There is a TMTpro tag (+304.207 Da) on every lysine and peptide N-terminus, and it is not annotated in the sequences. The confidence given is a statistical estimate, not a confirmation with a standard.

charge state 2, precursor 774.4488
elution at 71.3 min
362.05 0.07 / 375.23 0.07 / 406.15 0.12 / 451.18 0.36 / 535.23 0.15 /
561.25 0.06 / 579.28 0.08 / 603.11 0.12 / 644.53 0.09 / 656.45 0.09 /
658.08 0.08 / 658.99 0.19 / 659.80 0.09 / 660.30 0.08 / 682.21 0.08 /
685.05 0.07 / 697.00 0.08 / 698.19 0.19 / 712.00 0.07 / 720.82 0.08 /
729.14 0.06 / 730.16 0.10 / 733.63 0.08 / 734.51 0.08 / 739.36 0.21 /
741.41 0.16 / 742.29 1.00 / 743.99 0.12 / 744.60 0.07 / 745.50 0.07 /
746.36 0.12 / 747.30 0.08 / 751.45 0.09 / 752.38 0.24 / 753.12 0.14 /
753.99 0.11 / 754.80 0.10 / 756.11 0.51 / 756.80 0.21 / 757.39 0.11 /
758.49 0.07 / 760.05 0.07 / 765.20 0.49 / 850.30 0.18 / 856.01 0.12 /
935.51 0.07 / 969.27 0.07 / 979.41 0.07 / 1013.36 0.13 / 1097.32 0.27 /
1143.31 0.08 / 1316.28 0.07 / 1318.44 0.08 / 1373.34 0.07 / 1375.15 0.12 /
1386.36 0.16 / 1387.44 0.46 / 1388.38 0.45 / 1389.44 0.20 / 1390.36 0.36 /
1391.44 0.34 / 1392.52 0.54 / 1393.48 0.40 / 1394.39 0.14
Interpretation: TEYGTLQK, probability 90%
PTMs: only the fixed ones | Formula: C57[13C]14H116N12[15N]4O21 | Precursor error: -1.4 ppm | Share of listed intensity explained: 21% | Residues the ladder does not order: G4-T5
Annotation:
- 451.18: y1
- 579.28: y2
- 850.30: y5
- 1013.36: y6
- 406.15: b1
- 535.23: b2
- 698.19: b3
- 856.01: b5
- 969.27: b6
- 1097.32: b7
- 561.25: y2-H2O
- 765.20: prec-H2O²⁺

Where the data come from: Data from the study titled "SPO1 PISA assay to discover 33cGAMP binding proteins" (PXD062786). Source species: Bacillus phage SPO1. Experimental condition: material: phage-infected cell lysate; extract: soluble protein after heat treatment (PISA); multiplexed conditions: buffer control, 3′3′-cGAMP 200 µM, 3′3′-cGG 200 µM; heat gradient 48–58 °C. Digest: trypsin. Acquisition details: instrument Orbitrap Eclipse, fragmentation CID. Fragments were measured at unit resolution, so match them within 0.5 m/z.